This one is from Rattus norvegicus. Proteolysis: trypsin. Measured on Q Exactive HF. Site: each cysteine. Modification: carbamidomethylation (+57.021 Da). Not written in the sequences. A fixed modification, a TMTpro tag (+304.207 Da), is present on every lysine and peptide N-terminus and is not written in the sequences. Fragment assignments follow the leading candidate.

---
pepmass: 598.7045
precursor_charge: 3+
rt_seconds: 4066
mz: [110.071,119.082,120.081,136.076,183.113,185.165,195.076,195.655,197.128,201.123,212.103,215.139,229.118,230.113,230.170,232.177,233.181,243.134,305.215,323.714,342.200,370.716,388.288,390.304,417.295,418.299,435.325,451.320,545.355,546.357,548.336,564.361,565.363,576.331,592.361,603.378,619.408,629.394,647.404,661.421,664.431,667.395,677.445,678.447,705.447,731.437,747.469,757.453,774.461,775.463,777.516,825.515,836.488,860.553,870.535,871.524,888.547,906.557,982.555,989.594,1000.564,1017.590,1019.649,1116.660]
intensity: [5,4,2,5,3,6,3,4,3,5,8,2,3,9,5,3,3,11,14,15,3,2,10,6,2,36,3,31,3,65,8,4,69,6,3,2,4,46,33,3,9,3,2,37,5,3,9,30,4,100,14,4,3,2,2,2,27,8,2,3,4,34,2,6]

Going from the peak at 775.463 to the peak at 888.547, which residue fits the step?
Delta = 113.084; match: leucine or isoleucine (L/I) (residue mass 113.084).

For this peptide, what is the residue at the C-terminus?
Lysine, written K.

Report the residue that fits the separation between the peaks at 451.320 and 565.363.
The two peaks differ by 114.043; this matches asparagine (N), residue mass 114.043.

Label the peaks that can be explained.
[(201.123, "internal EV-CO"), (212.103, "internal QT-H2O"), (215.139, "internal IE-CO"), (229.118, "internal EV"), (230.113, "internal QT"), (243.134, "internal IE"), (305.215, "tag ion"), (342.200, "internal IEV"), (390.304, "a(1)"), (418.299, "b(1)"), (451.320, "y(1)"), (546.357, "b(2)"), (548.336, "y(2)-NH3"), (565.363, "y(2)"), (619.408, "a(3)"), (629.394, "b(3)-H2O"), (647.404, "b(3)"), (661.421, "y(3)-NH3"), (678.447, "y(3)"), (747.469, "a(4)"), (757.453, "b(4)-H2O"), (775.463, "b(4)"), (777.516, "y(4)"), (860.553, "a(5)"), (870.535, "b(5)-H2O"), (871.524, "b(5)-NH3"), (888.547, "b(5)"), (906.557, "y(5)"), (989.594, "a(6)"), (1000.564, "b(6)-NH3"), (1017.590, "b(6)"), (1019.649, "y(6)"), (1116.660, "b(7)")]

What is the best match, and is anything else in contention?
1. IQTQIEVINK - 99%

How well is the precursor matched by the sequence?
From the calculated m/z, 598.7042, an error of +0.5 ppm follows.

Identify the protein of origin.
Isoform XA of Plasma membrane calcium-transporting ATPase 4 (Atp2b4, Q64542-2), residues 1100 to 1109.

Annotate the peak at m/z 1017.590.
The identity of the m/z 1017.590 peak is b(6): the first 6 residues (IQTQIE), charge 1+.

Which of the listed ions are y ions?
y1, y2, y3, y4, y5 and y6.